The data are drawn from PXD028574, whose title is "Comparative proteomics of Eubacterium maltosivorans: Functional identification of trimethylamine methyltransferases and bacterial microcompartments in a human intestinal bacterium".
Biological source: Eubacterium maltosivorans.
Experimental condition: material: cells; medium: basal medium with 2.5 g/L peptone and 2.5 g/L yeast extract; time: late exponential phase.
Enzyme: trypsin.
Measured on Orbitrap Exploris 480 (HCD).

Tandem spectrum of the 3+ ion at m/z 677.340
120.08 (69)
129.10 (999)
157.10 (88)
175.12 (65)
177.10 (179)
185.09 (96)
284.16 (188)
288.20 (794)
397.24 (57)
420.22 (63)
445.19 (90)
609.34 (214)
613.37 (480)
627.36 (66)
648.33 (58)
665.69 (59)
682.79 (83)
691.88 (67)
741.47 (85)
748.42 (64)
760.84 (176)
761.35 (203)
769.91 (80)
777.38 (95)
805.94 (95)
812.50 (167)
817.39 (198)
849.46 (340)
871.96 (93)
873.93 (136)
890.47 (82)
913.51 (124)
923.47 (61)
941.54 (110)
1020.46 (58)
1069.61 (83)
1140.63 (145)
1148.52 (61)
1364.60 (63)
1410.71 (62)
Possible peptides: {"SPVILGVSEGAGKYMC[+71.0371]GYK": 0.35, "something unlisted": 0.65}
Measured neutral mass: 2028.998 Da
Labelled peaks:
  129.10 y1-H2O
  157.10 a2
  185.09 b2
  284.16 b3
  397.24 b4
  648.33 y18³⁺
  760.84 y14²⁺
  761.35 y14²⁺ iso1
  817.39 y15²⁺
  873.93 y16²⁺
  923.47 y17²⁺
  1020.46 y8
  1148.52 y10
  1364.60 y12